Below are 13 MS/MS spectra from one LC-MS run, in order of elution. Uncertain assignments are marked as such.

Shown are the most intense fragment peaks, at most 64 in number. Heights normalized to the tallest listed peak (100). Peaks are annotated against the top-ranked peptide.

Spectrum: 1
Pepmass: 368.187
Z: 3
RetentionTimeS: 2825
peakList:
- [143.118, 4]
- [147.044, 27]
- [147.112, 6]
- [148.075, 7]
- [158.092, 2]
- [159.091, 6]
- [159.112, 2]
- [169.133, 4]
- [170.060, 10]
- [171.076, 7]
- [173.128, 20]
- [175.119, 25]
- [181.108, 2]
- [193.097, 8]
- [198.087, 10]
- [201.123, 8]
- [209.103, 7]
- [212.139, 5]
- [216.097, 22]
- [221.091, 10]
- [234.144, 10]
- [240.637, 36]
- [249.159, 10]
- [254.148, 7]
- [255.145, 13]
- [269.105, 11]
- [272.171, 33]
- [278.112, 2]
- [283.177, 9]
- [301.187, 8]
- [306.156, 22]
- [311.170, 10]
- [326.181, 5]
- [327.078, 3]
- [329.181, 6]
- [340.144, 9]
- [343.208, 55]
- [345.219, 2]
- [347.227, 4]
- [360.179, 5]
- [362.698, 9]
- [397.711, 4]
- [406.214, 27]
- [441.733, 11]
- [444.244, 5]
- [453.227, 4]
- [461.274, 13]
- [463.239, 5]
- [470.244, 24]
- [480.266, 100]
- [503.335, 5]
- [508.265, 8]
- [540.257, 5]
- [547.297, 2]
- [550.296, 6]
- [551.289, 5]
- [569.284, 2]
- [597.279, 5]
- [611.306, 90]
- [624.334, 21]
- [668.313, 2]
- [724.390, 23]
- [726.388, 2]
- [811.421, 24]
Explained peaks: 175.119 y1; 272.171 y2; 343.208 y3; 480.266 y4; 240.637 y4 2+; 611.306 y5; 306.156 y5 2+; 724.390 y6; 362.698 y6 2+; 811.421 y7; 406.214 y7 2+; 441.733 y8 2+; 470.244 y9 2+; 221.091 b2; 158.092 y1-NH3; 255.145 y2-NH3; 326.181 y3-NH3; 463.239 y4-NH3; 193.097 a2; 173.128 int SL-CO; 181.108 int HA-CO; 198.087 int GAS-H2O; 201.123 int SL; 209.103 int HA; 216.097 int GAS; 269.105 int MH; 329.181 int GASL; 340.144 int MHA; 453.227 int LMHA
Putative peptide: YGASLMHAPR
How sure: 0.99

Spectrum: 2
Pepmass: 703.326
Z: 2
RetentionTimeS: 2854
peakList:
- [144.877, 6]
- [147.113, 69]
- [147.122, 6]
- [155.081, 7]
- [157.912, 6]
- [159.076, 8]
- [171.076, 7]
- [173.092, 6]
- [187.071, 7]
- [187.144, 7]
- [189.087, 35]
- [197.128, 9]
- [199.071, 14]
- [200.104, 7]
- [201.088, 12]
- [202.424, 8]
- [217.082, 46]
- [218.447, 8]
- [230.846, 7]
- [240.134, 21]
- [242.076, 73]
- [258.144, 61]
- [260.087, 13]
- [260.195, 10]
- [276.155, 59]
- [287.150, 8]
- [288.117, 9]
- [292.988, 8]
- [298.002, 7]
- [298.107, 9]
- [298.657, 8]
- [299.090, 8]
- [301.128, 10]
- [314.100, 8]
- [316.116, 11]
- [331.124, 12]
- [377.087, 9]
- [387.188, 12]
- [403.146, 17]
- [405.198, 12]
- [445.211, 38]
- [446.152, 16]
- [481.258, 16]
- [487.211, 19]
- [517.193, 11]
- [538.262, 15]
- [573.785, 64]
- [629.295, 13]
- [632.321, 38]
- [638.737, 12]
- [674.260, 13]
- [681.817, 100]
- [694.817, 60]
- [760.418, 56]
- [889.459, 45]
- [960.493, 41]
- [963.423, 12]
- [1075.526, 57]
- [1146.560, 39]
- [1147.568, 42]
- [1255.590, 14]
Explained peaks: 147.113 y1; 276.155 y2; 405.198 y3; 632.321 y5; 760.418 y6; 889.459 y7; 960.493 y8; 1075.526 y9; 538.262 y9 2+; 1146.560 y10; 573.785 y10 2+; 260.087 b2; 331.124 b3; 446.152 b4; 517.193 b5; 258.144 y2-H2O; 387.188 y3-H2O; 629.295 y11-H2O 2+; 242.076 b2-H2O; 694.817 parent-NH3 2+; 159.076 int AD-CO; 173.092 int EA-CO; 187.071 int AD; 201.088 int EA; 316.116 int EAD; 1147.568 y10 M+1
Putative peptide: [Carbamyl]-SEADAEKNLEEK
How sure: 0.90

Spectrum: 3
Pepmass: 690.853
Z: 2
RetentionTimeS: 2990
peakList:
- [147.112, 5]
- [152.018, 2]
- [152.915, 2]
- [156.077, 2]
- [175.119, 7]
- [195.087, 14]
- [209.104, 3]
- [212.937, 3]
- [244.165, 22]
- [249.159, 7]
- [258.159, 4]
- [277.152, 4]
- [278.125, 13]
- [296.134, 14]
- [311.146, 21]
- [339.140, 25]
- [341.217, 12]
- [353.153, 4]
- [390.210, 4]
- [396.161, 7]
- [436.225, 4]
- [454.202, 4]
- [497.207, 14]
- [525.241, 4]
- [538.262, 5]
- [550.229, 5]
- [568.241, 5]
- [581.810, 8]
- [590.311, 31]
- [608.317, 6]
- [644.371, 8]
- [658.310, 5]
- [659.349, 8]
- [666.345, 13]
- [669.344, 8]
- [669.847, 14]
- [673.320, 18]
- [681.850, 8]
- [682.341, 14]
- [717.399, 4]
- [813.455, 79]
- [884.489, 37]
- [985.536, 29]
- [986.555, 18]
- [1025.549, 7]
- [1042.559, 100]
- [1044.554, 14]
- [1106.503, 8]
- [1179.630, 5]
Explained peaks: 175.119 y1; 390.210 y4; 813.455 y8; 884.489 y9; 985.536 y10; 1042.559 y11; 1179.630 y12; 590.311 y12 2+; 339.140 b3; 396.161 b4; 497.207 b5; 568.241 b6; 550.229 b6-H2O; 311.146 a3; 681.850 parent-H2O 2+; 682.341 parent-NH3 2+; 195.087 int HG; 209.104 int AH; 278.125 int HGT-H2O; 296.134 int HGT
Putative peptide: [Carbamyl]-SAHGTAPVNIAGSR
How sure: 0.85

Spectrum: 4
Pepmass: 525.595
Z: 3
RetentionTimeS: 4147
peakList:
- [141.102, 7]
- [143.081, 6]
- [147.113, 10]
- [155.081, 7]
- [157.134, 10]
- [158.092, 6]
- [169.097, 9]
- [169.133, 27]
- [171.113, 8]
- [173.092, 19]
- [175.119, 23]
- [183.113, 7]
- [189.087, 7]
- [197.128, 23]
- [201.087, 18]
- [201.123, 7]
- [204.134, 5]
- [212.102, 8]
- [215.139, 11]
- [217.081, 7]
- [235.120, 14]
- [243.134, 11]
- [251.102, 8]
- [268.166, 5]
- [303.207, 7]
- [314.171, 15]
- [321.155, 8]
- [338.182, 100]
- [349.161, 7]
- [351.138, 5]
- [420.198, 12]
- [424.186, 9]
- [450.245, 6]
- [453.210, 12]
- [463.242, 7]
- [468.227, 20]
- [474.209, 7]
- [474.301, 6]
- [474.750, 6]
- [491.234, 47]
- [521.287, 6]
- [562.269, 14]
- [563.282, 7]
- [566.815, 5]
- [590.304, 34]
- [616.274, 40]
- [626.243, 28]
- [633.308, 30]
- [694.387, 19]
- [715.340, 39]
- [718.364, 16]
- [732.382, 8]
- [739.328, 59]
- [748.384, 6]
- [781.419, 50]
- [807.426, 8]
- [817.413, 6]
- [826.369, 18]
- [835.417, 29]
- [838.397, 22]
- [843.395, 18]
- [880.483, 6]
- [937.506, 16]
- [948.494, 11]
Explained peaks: 175.119 y1; 338.182 y2; 453.210 y3; 616.274 y4; 715.340 y5; 843.395 y6; 143.081 b1; 491.234 b4; 562.269 b5; 633.308 b6; 732.382 b7; 158.092 y1-NH3; 321.155 y2-NH3; 826.369 y6-NH3; 474.209 b4-NH3; 463.242 a4; 349.161 int PHN; 420.198 int PHNA; 590.304 int PHNAAV
Putative peptide: [Carbamyl]-VPHNAAVQVYDYR
How sure: 0.85

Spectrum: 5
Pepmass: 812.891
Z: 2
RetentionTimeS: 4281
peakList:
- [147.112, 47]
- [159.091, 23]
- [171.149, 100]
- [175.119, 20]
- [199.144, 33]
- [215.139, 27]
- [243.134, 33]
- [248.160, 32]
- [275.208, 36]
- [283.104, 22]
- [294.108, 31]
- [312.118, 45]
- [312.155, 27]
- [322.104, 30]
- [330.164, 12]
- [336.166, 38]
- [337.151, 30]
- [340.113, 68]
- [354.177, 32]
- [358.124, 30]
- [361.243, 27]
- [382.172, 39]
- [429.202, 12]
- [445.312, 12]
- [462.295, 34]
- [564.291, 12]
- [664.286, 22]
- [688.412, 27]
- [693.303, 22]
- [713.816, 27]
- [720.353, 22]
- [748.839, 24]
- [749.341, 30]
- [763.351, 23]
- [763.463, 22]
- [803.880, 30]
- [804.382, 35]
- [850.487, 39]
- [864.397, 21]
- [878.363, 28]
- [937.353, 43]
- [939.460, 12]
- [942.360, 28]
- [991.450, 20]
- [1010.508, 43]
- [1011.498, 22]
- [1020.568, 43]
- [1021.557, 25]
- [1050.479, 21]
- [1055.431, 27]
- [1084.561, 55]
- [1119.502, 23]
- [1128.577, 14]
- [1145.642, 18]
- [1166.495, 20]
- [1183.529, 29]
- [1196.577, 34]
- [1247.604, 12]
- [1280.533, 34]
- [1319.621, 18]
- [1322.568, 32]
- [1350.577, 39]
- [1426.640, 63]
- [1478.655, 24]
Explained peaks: 147.112 y1; 275.208 y2; 445.312 y4; 688.412 y6; 939.460 y8; 1010.508 y9; 1196.577 y10; 1426.640 y12; 713.816 y12 2+; 763.351 y13 2+; 199.144 b2; 429.202 b4; 937.353 b8; 1350.577 b12; 1478.655 b13; 171.149 a2; 1322.568 a12; 803.880 parent-H2O 2+; 804.382 parent-NH3 2+; 159.091 imm. W
Putative peptide: VVDDWANDGWGLKK, carrying a sodium ion in place of a proton (+21.982 Da) at an undetermined site
How sure: 0.90

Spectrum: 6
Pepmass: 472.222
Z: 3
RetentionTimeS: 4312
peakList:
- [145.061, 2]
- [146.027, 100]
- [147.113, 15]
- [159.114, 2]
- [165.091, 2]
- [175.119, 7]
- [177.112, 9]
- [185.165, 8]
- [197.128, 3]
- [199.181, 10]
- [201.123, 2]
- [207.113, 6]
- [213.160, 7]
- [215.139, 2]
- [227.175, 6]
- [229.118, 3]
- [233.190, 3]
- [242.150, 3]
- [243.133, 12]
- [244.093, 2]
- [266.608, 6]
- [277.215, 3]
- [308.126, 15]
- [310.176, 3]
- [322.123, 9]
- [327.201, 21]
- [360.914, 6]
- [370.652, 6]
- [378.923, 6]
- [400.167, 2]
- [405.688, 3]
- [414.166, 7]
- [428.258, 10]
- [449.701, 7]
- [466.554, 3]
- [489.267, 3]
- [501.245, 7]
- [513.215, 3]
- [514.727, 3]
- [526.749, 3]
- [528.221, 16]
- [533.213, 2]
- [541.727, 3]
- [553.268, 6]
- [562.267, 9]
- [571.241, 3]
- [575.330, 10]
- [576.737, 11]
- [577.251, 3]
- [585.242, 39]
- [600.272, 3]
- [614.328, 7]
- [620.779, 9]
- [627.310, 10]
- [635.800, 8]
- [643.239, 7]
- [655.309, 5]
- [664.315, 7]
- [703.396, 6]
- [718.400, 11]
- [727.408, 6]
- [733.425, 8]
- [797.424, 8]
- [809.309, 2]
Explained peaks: 147.113 y1; 489.267 y4; 526.749 y9 2+; 562.267 y10 2+; 635.800 y11 2+; 664.315 y12 2+; 145.061 b2; 643.239 b6; 553.268 y10-H2O 2+; 655.309 y12-H2O 2+; 809.309 b8-H2O; 466.554 parent-NH3 3+
Putative peptide: SGFALEPSVENVK + a calcium ion in place of two protons (+37.947 Da) (site open)
How sure: 0.40

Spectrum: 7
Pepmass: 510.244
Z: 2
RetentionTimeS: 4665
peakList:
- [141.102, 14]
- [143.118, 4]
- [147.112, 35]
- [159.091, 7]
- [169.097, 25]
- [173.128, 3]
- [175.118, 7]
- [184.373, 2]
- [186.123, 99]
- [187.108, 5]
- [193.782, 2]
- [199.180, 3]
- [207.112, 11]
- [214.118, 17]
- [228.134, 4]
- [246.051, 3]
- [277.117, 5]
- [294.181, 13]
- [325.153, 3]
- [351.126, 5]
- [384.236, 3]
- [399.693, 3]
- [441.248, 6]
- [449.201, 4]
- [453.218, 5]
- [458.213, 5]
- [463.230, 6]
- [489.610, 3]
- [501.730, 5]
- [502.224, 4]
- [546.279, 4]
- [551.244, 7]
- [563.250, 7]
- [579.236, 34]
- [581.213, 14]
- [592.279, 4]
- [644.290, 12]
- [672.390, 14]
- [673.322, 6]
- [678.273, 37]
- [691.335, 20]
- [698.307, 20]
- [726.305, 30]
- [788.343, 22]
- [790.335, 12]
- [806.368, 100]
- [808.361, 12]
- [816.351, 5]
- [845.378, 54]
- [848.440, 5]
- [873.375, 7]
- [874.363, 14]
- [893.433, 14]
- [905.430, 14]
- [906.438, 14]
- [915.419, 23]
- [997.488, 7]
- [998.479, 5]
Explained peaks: 147.112 y1; 294.181 y2; 441.248 y3; 691.335 y5; 806.368 y6; 905.430 y7; 453.218 y7 2+; 214.118 b2; 579.236 b5; 726.305 b6; 873.375 b7; 186.123 a2; 551.244 a5; 698.307 a6; 845.378 a7; 501.730 parent-NH3 2+; 906.438 y7 M+1
Putative peptide: NVDVEFFK, carrying a sodium ion in place of a proton (+21.982 Da) at an undetermined site
How sure: 0.90

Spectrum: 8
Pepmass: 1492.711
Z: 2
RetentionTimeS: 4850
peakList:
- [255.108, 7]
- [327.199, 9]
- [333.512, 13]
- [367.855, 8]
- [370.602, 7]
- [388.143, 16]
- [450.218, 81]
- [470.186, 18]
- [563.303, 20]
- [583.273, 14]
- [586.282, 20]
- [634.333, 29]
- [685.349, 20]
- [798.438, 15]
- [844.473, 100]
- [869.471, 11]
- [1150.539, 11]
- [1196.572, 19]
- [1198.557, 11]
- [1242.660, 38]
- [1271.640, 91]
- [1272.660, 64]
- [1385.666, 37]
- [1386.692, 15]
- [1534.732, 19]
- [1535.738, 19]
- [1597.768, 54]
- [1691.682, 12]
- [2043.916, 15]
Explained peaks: 450.218 y4; 563.303 y5; 634.333 y6; 844.473 y8; 1271.640 y13; 1385.666 y14; 1597.768 y16; 2043.916 y20; 327.199 b3; 586.282 b6; 685.349 b7; 798.438 b8; 869.471 b9; 388.143 int QGSD
Putative peptide: VVQGSDVLAADSDEPDNPGGSEPLAISSEK at M+1
How sure: 0.90

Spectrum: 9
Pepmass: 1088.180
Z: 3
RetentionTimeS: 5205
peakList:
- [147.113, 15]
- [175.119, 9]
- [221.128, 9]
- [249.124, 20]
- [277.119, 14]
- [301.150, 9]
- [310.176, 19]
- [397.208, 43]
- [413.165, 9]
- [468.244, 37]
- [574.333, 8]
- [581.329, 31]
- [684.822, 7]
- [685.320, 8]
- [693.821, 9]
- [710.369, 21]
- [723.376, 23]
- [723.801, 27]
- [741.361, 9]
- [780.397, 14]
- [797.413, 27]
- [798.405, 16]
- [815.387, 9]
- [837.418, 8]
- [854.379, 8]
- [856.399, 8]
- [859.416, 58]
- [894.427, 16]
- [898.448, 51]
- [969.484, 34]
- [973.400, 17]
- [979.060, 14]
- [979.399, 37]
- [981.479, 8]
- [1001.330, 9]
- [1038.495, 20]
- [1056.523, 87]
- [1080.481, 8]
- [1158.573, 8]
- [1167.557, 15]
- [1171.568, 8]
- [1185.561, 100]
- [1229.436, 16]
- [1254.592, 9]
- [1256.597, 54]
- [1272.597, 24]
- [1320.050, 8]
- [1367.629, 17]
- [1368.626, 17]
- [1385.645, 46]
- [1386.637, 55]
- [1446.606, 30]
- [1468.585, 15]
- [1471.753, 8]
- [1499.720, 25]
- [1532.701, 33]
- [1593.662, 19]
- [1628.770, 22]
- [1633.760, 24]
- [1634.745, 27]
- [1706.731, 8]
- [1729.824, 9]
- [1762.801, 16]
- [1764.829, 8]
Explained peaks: 147.113 y1; 310.176 y2; 397.208 y3; 468.244 y4; 581.329 y5; 710.369 y6; 797.413 y7; 898.448 y8; 969.484 y9; 1056.523 y10; 1256.597 y12; 1385.645 y13; 1532.701 y14; 1633.760 y15; 1762.801 y16; 301.150 b3; 723.376 b7; 780.397 b8; 837.418 b9; 981.479 b11; 1038.495 b12; 1185.561 b13; 1272.597 b14; 1386.637 b16; 693.821 b16 2+; 1499.720 b17; 1628.770 b18; 1729.824 b19; 1367.629 y13-H2O; 1167.557 b13-H2O; 1254.592 b14-H2O; 1368.626 b16-H2O; 684.822 b16-H2O 2+; 741.361 b17-H2O 2+; 856.399 b19-H2O 2+; 221.128 int TF-CO; 249.124 int TF; 277.119 int FE; 685.320 b16-H2O 2+ M+1
Putative peptide: TAQLTHAGGGSGFSGGLETFEAESATSELASYK at M+1
How sure: 0.99

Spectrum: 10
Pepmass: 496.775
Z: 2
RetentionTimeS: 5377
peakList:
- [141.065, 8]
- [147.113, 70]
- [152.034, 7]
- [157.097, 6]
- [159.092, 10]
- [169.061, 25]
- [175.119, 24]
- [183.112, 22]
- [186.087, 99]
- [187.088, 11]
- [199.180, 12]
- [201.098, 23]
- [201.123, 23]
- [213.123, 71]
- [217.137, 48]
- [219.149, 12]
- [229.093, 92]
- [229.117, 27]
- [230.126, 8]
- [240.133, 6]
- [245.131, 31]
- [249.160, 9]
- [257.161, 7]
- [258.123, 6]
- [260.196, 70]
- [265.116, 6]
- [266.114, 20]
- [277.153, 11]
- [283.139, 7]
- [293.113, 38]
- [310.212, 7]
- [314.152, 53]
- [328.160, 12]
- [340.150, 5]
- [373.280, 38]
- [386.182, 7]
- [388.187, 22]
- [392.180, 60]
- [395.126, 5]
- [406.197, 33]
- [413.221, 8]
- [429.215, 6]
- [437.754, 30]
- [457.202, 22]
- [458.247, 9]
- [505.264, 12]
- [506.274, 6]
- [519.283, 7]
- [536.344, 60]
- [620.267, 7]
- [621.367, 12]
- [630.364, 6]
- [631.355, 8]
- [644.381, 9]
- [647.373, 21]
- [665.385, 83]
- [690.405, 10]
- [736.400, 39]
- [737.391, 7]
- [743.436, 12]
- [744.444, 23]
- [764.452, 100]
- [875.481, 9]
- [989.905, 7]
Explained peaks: 147.113 y1; 260.196 y2; 373.280 y3; 536.344 y4; 665.385 y5; 764.452 y6; 229.093 b2; 328.160 b3; 457.202 b4; 620.267 b5; 647.373 y5-H2O; 875.481 y7-NH3; 437.754 y7-H2O 2+; 201.098 a2; 201.123 int VE-CO; 229.117 int VE; 249.160 int YL-CO; 265.116 int EY-CO; 277.153 int YL; 293.113 int EY; 388.187 int EYL-H2O; 392.180 int VEY; 406.197 int EYL; 505.264 int VEYL; 519.283 int EYLL
Putative peptide: [Carbamyl]-GQVEYLLK
How sure: 0.90

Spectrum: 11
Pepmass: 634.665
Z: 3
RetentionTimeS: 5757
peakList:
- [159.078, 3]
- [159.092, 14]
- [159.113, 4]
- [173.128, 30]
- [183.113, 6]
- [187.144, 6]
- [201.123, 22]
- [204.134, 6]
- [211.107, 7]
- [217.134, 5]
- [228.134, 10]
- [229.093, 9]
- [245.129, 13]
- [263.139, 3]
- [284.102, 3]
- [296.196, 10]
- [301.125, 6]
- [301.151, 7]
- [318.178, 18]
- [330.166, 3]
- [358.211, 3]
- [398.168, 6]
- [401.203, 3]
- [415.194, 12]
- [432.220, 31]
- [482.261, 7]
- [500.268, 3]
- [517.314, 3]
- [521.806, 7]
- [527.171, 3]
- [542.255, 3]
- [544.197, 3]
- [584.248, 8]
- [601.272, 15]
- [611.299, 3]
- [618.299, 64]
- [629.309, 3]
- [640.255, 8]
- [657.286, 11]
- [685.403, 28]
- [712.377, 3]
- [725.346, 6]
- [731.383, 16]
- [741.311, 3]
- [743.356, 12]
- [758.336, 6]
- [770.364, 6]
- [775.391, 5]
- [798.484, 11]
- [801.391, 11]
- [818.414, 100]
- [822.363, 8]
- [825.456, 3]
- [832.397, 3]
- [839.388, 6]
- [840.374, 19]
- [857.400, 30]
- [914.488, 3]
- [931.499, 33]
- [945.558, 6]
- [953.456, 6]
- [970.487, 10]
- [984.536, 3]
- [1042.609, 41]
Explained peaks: 204.134 y2; 318.178 y3; 432.220 y4; 618.299 y5; 731.383 y6; 818.414 y7; 931.499 y8; 201.123 b2; 500.268 b5; 629.309 b6; 743.356 b7; 857.400 b8; 970.487 b9; 301.151 y3-NH3; 415.194 y4-NH3; 601.272 y5-NH3; 801.391 y7-NH3; 183.113 b2-H2O; 296.196 b3-H2O; 482.261 b5-H2O; 611.299 b6-H2O; 725.346 b7-H2O; 839.388 b8-H2O; 840.374 b8-NH3; 953.456 b9-NH3; 173.128 a2; 228.134 int NL; 229.093 int NN; 330.166 int TID; 401.203 int TIDA; 159.092 imm. W
Putative peptide: VTIDAENNLISIWNNGK at M+1
How sure: 0.99

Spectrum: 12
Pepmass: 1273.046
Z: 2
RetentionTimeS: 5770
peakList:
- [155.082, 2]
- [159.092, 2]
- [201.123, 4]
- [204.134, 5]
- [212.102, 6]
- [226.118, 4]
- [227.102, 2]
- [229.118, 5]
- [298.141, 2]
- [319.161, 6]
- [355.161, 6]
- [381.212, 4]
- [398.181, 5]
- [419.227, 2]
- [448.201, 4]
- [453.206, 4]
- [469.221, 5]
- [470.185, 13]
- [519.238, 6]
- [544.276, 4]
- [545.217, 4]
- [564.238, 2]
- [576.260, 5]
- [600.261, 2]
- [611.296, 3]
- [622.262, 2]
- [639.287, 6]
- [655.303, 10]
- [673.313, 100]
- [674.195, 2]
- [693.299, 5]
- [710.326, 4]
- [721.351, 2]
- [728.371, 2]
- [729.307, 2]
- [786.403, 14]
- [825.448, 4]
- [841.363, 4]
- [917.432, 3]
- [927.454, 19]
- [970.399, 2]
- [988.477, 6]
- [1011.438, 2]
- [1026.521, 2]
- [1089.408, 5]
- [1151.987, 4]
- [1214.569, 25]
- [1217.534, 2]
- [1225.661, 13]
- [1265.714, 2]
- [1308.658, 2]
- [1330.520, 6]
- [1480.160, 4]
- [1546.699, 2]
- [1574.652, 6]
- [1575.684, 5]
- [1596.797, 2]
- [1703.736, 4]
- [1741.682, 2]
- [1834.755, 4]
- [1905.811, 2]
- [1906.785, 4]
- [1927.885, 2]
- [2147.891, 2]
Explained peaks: 204.134 y2; 319.161 y3; 448.201 y4; 519.238 y5; 576.260 y6; 673.313 y7; 786.403 y8; 917.432 y9; 988.477 y10; 1214.569 y12; 1574.652 y16; 1703.736 y17; 1834.755 y18; 1905.811 y19; 1151.987 y22 2+; 155.082 b2; 453.206 b5; 639.287 b6; 710.326 b7; 841.363 b8; 970.399 b9; 1330.520 b13; 655.303 y7-H2O; 622.262 b6-NH3; 693.299 b7-NH3; 1741.682 b17-NH3; 611.296 a6; 212.102 int PN; 226.118 int PGA; 227.102 int PE; 298.141 int PEA; 355.161 int PGAE; 398.181 int PNW; 469.221 int PNWA; 470.185 int PGAED; 600.261 int PNWAM; 159.092 imm. W
Putative peptide: GPSPNWAMEGGMDPEAMLPGAEDGK at M+1
How sure: 0.99

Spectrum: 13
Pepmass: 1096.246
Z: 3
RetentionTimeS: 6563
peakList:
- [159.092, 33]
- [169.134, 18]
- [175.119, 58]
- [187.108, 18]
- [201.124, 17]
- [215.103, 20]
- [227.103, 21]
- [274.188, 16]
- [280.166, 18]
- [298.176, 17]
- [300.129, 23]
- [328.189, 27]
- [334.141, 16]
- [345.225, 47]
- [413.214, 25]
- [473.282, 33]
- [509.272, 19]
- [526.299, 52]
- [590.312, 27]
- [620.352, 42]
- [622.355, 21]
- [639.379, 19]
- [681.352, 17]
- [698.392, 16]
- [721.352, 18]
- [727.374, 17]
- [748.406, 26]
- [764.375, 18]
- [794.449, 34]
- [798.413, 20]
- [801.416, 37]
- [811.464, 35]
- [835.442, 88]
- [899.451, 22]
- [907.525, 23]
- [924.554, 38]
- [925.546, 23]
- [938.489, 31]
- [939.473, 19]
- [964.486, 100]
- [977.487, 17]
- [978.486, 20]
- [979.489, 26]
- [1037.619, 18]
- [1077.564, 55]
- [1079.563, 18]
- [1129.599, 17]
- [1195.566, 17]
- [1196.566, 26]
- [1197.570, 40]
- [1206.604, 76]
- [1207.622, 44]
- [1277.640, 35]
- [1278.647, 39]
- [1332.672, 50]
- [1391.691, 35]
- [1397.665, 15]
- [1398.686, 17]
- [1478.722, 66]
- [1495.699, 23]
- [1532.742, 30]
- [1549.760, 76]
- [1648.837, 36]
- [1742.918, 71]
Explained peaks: 175.119 y1; 274.188 y2; 345.225 y3; 473.282 y4; 620.352 y5; 748.406 y6; 835.442 y7; 964.486 y8; 1077.564 y9; 1206.604 y10; 1277.640 y11; 1391.691 y12; 1478.722 y13; 1549.760 y14; 1648.837 y15; 526.299 b5; 639.379 b6; 811.464 b8; 924.554 b9; 1532.742 y14-NH3; 509.272 b5-NH3; 622.355 b6-NH3; 794.449 b8-NH3; 907.525 b9-NH3; 187.108 int DV-CO; 215.103 int DV; 300.129 int NNA; 413.214 int INNA; 1278.647 y11 M+1
Putative peptide: LINNAITALLAQEGDVVASNAELESQFQAVR at M+2
How sure: 0.99

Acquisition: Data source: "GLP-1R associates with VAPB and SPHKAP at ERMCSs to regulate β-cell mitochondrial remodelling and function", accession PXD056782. The sample was taken from Rattus norvegicus. Cleaved with trypsin. Spectra were recorded on Q Exactive using HCD fragmentation.